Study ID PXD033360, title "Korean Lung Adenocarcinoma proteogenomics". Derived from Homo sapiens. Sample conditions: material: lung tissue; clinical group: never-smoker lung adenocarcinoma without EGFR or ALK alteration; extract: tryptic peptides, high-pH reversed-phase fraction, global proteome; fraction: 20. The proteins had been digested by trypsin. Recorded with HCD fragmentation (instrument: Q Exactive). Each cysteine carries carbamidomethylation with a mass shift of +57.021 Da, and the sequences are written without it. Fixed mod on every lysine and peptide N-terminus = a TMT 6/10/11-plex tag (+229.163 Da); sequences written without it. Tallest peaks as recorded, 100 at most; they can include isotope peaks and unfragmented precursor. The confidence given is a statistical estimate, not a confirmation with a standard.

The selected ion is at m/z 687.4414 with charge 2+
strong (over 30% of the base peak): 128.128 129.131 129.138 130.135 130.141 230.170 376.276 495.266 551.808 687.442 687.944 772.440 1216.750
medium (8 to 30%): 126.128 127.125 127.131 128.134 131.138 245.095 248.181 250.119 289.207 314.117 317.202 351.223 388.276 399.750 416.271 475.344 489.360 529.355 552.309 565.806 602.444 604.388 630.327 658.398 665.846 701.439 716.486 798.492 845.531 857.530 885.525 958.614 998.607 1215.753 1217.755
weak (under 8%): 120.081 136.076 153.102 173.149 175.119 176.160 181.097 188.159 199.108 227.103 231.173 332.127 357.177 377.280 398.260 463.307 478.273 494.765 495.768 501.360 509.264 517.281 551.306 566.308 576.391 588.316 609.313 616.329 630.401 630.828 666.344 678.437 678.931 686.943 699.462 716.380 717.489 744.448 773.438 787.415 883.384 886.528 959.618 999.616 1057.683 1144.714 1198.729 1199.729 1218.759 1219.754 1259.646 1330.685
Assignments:
ion	m/z
y1 +K	376.28
y2 +I	489.36
y3 +L	602.44
y4 +N	716.49
y5 +E	845.53
y6 +L	958.61
y7 +V	1057.68
b1 +S	317.20
b2 +V	416.27
b3 +L	529.36
b4 +E	658.40
b5 +N	772.44
b6 +L	885.53
b7 +I	998.61
y4-NH3	699.46
b2-H2O	398.26
a1	289.21
a2	388.28
a3	501.36
a4	630.40
a5	744.45
a6	857.53
precursor-H2O²⁺	678.44
precursor-NH3²⁺	678.93
precursor²⁺	687.44
internal LEN	357.18
whole tag	230.17
reporter ion	126.13
reporter ion	127.13
reporter ion	127.13
reporter ion	128.13
reporter ion	128.13
reporter ion	129.13
reporter ion	129.14
reporter ion	130.14
reporter ion	130.14
reporter ion	131.14
whole tag isotope	231.17
y1 isotope	377.28
precursor²⁺ isotope	687.94
y4 isotope	717.49
b5 isotope	773.44
b6 isotope	886.53
y6 isotope	959.62
b7 isotope	999.62
Likeliest peptide: SVLENLIK - 0.99
Theoretical neutral mass: 1372.8695 Da; Precursor error: -0.9 ppm; Bonds covered: 7 of 7; Taxon: Homo sapiens; Precursor neutral mass: 1372.868 Da